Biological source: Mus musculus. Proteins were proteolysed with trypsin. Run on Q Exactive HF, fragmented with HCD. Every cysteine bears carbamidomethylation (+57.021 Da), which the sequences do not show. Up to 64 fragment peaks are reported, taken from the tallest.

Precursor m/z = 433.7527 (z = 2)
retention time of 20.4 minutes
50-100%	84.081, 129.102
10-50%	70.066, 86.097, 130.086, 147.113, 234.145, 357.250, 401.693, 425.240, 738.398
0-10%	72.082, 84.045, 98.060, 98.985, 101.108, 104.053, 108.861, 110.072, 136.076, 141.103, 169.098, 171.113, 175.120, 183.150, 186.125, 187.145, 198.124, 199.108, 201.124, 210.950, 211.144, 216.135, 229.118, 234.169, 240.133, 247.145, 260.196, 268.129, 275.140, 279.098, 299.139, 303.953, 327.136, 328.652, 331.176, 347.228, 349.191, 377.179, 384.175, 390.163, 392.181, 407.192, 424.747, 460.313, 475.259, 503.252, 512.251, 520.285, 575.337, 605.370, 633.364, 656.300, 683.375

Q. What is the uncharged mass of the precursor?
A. 865.491 Da = 2 × (m/z − 1.00728).

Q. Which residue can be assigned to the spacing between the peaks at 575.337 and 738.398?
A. Observed 163.061, residue mass 163.063, matched to tyrosine (Y).

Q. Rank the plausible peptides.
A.
1. KYDIISK (prob. 99%)

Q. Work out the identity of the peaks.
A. 84.08 (imm K-NH3), 86.10 (imm L/I), 101.11 (a1), 129.10 (y1-H2O), 130.09 (y1-NH3), 136.08 (imm Y), 147.11 (y1), 216.14 (y2-H2O), 234.15 (y2), 275.14 (b2-NH3), 347.23 (y3), 390.16 (b3-NH3), 392.18 (internal-YDI), 407.19 (b3), 424.75 (precursor-H2O(2+)), 425.24 (precursor-NH3(2+)), 460.31 (y4), 503.25 (b4-NH3), 575.34 (y5), 633.36 (b5), 738.40 (y6)

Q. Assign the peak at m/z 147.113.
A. The peak at m/z 147.113 comes from y1, that is, the last residue (K), charge 1+.

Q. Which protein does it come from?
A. Titin (Ttn, A2ASS6), residues 14207 to 14213.

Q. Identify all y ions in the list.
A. y1, y2, y3, y4, y5 and y6.